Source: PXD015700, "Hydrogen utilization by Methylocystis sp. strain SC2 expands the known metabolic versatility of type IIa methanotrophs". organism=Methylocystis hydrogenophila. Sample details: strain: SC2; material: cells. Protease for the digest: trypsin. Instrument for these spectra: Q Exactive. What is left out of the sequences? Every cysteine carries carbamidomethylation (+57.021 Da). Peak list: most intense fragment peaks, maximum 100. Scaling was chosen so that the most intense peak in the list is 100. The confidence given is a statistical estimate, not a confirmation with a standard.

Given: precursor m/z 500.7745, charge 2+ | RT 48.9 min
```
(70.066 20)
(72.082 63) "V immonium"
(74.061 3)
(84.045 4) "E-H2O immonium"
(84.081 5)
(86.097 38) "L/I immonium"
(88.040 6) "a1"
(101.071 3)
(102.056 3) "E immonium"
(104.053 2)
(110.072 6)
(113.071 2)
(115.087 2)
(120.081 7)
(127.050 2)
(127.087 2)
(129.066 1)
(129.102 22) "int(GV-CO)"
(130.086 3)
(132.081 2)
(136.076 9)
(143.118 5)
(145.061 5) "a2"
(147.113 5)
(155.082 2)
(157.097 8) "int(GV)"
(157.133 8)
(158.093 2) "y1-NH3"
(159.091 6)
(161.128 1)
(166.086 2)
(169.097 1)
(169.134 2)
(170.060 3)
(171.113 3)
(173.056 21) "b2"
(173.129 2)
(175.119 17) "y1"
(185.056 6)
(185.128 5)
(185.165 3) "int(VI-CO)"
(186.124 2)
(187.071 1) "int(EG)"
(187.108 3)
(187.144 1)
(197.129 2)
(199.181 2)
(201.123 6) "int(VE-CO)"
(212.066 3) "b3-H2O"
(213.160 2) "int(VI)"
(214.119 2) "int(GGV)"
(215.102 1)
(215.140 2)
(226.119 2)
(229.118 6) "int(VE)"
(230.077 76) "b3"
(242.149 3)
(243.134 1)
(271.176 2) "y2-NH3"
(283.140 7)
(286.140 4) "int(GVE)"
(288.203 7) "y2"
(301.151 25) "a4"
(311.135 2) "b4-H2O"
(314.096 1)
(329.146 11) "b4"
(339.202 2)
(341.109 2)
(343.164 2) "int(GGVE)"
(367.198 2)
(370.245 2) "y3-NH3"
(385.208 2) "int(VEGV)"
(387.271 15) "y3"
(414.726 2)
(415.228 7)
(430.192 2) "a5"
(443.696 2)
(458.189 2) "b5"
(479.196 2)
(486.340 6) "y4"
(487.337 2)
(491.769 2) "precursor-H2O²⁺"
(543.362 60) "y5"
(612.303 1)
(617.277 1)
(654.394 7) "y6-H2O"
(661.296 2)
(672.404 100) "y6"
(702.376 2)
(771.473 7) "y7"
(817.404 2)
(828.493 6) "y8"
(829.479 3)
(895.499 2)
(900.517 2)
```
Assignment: DGGVEGVVIR
Estimated confidence: 0.99
Mods: none | Molecular formula: C42H73N13O15 | Calculated mass: 999.5349 Da | Precursor error: -0.5 ppm | Cleavages seen: 8 of 9 | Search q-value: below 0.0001 | Protein: UDP-N-acetylenolpyruvoylglucosamine reductase (murB, A0A3G8M5R2) | Position in protein: 77-86 | Neutral mass: 999.534 Da | Order not fixed by the main ion series: D1-G2